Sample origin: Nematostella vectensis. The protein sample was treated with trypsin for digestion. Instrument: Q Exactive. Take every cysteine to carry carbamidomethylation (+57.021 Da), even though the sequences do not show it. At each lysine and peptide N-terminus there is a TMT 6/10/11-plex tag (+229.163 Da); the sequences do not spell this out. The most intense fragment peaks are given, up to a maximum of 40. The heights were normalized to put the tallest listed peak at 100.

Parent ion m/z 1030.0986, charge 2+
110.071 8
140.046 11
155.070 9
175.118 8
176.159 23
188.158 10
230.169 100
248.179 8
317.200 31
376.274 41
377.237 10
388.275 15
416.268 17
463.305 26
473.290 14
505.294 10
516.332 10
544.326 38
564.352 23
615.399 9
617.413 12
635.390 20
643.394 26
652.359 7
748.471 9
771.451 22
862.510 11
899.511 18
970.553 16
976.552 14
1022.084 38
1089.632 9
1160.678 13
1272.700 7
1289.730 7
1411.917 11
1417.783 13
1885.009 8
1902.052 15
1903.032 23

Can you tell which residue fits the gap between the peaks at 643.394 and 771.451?
A residue mass of 128.059, that of glutamine (Q), matches the observed gap of 128.057.

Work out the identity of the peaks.
376.274  y1 +K
463.305  y2 +S
564.352  y3 +T
635.390  y4 +A
748.471  y5 +L
862.510  y6 +N
976.552  y7 +N
1089.632  y8 +I
1160.678  y9 +A
317.200  b1 +S
416.268  b2 +V
473.290  b3 +G
544.326  b4 +A
643.394  b5 +V
771.451  b6 +Q
899.511  b7 +Q
970.553  b8 +A
388.275  a2
516.332  a4
615.399  a5
230.169  tag ion

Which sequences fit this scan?
1) SVGAVQQAINNLATSK (0.99)

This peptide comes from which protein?
Uncharacterized protein (NEMVEDRAFT_v1g207295, A7S5X4), residues 335 to 350.